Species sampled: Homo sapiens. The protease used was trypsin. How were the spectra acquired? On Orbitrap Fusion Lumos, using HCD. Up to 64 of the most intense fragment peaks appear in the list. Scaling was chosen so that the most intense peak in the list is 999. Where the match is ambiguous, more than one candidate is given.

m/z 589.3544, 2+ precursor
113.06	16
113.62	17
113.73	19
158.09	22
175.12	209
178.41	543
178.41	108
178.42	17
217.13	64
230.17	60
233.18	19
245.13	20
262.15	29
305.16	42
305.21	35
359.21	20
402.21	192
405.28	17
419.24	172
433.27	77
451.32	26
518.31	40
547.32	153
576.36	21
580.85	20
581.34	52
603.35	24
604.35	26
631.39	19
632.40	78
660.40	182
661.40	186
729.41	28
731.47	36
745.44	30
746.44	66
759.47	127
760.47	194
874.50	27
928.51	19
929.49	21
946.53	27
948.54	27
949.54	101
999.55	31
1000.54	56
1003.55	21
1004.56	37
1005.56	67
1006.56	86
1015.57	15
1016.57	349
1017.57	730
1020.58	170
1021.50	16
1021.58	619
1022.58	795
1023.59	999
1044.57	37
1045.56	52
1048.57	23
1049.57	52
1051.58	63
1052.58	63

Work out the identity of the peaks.
175.12 y1 +R, 419.24 y3 +PF, 518.31 y4 +V, 631.39 y5 +L, 745.44 y6 +N, 433.27 b1 +[+304.2071]-Q, 547.32 b2 +N, 660.40 b3 +L, 759.47 b4 +V, 158.09 y1-17, 305.16 y2-17, 402.21 y3-17, 405.28 a1, 632.40 a3, 731.47 a4, 305.21 intact tag

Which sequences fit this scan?
[+304.2071]-QNLVPFR [confident, 99%]

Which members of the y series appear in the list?
y1, y3, y4, y5 and y6.

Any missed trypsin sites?
Missed cleavages: none.

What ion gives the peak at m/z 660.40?
The annotation at m/z 660.40 is b3, which stands for the first 3 residues (QNL), charge 1+.